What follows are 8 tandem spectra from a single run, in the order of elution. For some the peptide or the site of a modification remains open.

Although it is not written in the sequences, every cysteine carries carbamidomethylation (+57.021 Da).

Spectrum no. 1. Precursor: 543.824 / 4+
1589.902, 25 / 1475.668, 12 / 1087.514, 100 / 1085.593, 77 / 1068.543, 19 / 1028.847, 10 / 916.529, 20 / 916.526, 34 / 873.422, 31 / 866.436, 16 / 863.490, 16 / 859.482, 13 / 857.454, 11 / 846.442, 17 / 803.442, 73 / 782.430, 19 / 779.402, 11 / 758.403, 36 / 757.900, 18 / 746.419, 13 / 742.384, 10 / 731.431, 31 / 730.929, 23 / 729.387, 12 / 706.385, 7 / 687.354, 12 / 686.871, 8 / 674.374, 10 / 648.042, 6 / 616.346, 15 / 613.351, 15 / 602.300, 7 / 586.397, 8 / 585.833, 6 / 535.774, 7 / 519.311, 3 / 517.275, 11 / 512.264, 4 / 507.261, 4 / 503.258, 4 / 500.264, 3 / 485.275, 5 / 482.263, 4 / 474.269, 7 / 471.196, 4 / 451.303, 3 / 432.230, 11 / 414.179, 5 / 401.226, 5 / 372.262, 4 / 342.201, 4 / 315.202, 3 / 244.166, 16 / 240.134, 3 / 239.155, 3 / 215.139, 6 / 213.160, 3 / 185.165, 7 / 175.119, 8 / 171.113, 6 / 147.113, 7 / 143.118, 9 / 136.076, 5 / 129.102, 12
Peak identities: [(147.113, "y1 +K"), (244.166, "y2 +P"), (315.202, "y3 +A"), (782.430, "y8"), (730.929, "y14^2"), (1589.902, "y15 +E"), (213.160, "b2 +VL"), (342.201, "b3 +E"), (129.102, "y1-H2O"), (185.165, "a2"), (731.431, "y14^2 isotope")]
Best match: VLEIKEPTVRPKPAAVEAPK
Match probability: 0.90
Lower-ranked matches: none close
Chemical formula: C99H170N26O28
From protein: MI domain-containing protein (CHLRE_17g696250v5, A0A2K3CNL9)
Likely co-fragmented peptide: GLLGCTIKPK, charge 2, m/z 543.82; its peaks: b2 171.113, y3 372.262, b6 602.300, y6 746.419, y7 803.442, y8 916.529

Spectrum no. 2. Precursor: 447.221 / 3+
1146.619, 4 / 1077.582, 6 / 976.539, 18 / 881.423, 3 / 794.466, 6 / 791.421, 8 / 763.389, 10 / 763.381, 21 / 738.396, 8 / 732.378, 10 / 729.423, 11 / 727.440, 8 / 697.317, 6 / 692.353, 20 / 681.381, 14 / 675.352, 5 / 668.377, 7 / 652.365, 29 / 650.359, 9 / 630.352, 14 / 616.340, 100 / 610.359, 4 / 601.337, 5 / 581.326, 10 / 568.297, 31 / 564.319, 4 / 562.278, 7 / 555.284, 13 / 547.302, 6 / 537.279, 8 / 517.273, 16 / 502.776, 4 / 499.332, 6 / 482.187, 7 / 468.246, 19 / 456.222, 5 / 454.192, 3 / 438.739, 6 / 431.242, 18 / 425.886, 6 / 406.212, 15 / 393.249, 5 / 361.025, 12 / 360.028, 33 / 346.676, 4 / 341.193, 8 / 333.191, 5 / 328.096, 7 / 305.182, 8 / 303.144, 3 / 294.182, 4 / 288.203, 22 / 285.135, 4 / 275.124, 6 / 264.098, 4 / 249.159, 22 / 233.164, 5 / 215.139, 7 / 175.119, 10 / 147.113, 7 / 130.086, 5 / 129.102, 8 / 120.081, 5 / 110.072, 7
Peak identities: [(147.113, "y1 +K"), (294.182, "y2 +F"), (431.242, "y3 +H"), (568.297, "y4 +H"), (681.381, "y5 +I"), (341.193, "y5^2"), (794.466, "y6 +L"), (129.102, "y1-H2O"), (130.086, "y1-NH3"), (976.539, "y8-H2O"), (1077.582, "y9-CH4SO"), (328.096, "b3-H2O"), (482.187, "b5-CH4SO"), (425.886, "precursor-CH4SO^3"), (110.072, "H immonium"), (120.081, "F immonium")]
Best match: [Gln->pyro-Glu]-QSM[Oxidation]EALIHHFK
Match probability: 0.99
Lower-ranked matches: none close
Chemical formula: C60H90N16O17S
From protein: NADH dehydrogenase subunit 7 (CHLRE_09g405850v5, Q6V9A8)
Likely co-fragmented peptide: ELALYSAK, charge 2, m/z 447.75; its peaks: y3 305.182, y4 468.246, y5 581.326, y6 652.365

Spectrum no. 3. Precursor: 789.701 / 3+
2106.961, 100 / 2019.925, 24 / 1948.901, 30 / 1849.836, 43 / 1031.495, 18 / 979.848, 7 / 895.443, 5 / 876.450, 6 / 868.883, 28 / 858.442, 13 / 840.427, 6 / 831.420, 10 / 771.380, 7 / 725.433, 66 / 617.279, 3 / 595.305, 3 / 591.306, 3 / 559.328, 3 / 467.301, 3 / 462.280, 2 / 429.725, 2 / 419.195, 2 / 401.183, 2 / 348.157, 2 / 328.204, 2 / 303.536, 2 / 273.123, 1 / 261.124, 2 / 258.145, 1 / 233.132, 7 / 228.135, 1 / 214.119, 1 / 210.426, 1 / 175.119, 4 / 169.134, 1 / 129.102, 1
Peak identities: [(175.119, "y1 +R"), (559.328, "y4 +LRD"), (858.442, "y7 +SPD"), (429.725, "y7^2"), (868.883, "y15^2"), (1849.836, "y16 +L"), (1948.901, "y17 +V"), (2019.925, "y18 +A"), (2106.961, "y19 +S"), (261.124, "b2 +M[Oxidation]I"), (348.157, "b3 +S"), (419.195, "b4 +A"), (273.123, "y2-NH3"), (840.427, "y7-H2O"), (401.183, "b4-H2O"), (233.132, "a2"), (258.145, "internal-SAV")]
Best match: M[Oxidation]ISAVLSCATNETDSPDLRDR
Match probability: 0.90
Lower-ranked matches: none close
Chemical formula: C94H159N29O38S2
From protein: Beta-adaptin appendage C-terminal subdomain domain-containing protein (CHLRE_11g478156v5, A0A2K3D8H2)

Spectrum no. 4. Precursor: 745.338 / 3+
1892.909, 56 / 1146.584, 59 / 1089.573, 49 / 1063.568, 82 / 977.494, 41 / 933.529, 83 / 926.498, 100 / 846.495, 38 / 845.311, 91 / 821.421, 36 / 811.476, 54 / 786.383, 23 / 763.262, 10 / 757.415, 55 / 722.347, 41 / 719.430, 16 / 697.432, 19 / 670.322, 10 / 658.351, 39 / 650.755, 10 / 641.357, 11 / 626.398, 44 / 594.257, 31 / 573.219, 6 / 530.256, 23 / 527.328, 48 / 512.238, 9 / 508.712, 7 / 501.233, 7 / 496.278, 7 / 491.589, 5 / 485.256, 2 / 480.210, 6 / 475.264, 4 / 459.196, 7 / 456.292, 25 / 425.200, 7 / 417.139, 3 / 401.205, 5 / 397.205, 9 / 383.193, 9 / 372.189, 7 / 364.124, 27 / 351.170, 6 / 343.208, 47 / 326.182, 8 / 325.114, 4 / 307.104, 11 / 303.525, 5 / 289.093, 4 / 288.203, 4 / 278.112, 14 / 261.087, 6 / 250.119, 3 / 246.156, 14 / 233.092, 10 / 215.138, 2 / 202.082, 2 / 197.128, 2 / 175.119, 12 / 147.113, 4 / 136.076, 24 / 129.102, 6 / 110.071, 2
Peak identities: [(147.113, "y1 +K"), (351.170, "y3 +GM[Oxidation]"), (480.210, "y4 +E"), (594.257, "y5 +N"), (722.347, "y6 +K"), (821.421, "y7 +V"), (278.112, "b2 +YN"), (650.755, "b10^2"), (129.102, "y1-H2O"), (530.256, "y5-CH4SO"), (658.351, "y6-CH4SO"), (757.415, "y7-CH4SO"), (261.087, "b2-NH3"), (250.119, "a2"), (110.071, "H immonium"), (136.076, "Y immonium")]
Best match: YNSSFHCFQEIVKNEGM[Oxidation]K
Match probability: 0.90
Lower-ranked matches: none close
Chemical formula: C97H144N26O31S2
From protein: ADP,ATP carrier protein (ABT, P27080)

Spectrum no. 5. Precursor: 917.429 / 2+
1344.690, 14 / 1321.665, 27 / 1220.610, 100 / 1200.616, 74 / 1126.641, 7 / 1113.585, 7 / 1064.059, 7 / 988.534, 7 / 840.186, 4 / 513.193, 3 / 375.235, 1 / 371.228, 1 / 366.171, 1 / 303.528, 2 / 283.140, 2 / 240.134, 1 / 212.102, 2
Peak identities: [(375.235, "y3 +ISR"), (1220.610, "y10"), (1321.665, "y11 +T"), (513.193, "b5"), (212.102, "internal-PN"), (283.140, "internal-PNA")]
Best match: DDPNATPIYEVEDISR
Match probability: 0.60
Lower-ranked matches: none close

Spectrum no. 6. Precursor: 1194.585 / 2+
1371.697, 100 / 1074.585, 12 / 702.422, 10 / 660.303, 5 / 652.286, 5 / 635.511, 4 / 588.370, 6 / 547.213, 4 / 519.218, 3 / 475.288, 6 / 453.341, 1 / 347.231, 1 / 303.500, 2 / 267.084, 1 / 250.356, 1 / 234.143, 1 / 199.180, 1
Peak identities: [(234.143, "y2 +SK"), (347.231, "y3 +L"), (475.288, "y5 +GA"), (588.370, "y6 +L"), (702.422, "y7 +N"), (1074.585, "y11"), (1371.697, "y14 +PEA"), (660.303, "b6"), (199.180, "a2")]
Best match: LIDTCGLEDPEAGDTVNLGALSK
Match probability: 0.90
Lower-ranked matches: none close
Chemical formula: C100H166N26O39S

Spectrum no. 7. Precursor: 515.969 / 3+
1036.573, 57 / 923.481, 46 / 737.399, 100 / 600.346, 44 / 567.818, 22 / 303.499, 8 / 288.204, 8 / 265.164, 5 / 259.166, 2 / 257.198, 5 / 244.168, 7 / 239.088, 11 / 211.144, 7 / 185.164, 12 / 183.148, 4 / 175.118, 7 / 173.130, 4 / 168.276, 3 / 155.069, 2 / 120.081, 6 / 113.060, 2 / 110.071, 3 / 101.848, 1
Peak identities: [(175.118, "y1 +R"), (600.346, "y6"), (737.399, "y7 +H"), (923.481, "y8 +W"), (1036.573, "y9 +L"), (185.164, "a2"), (183.148, "internal-LP-CO"), (211.144, "internal-LP"), (110.071, "H immonium")]
Best match: LVSLPLWHALSPGR
Match probability: 0.90
Lower-ranked matches: none close
Chemical formula: C73H116N20O17
From protein: Intron-binding protein aquarius (CHLRE_06g300750v5, A0A2K3DR41)

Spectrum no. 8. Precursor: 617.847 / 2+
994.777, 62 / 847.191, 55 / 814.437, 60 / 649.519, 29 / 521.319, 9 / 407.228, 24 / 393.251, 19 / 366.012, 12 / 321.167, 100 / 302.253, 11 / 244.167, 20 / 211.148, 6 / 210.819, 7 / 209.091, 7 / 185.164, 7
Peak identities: [(244.167, "y2 +PK"), (407.228, "y3 +Y"), (814.437, "y6 +LFF"), (209.091, "b2 +[Gln->pyro-Glu]-QP")]
Best match: [Gln->pyro-Glu]-QPIVLFFYPK
Match probability: 0.90
Lower-ranked matches: none close
Chemical formula: C65H91N11O13
From protein: thioredoxin-dependent peroxiredoxin (CHLRE_10g422300v5, A8ICK6)

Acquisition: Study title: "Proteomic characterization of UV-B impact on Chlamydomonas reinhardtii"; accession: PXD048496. The material is from Chlamydomonas reinhardtii. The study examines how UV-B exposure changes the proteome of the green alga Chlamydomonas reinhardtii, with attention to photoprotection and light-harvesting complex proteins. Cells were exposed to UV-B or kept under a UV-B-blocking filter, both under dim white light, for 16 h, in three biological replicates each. The sample: material: cells, membrane-enriched pellet; treatment: control (UV-B blocked); time: 16 h; medium: High Salt Medium. Enzyme used for proteolysis: trypsin. Instrument of acquisition: Q Exactive HF.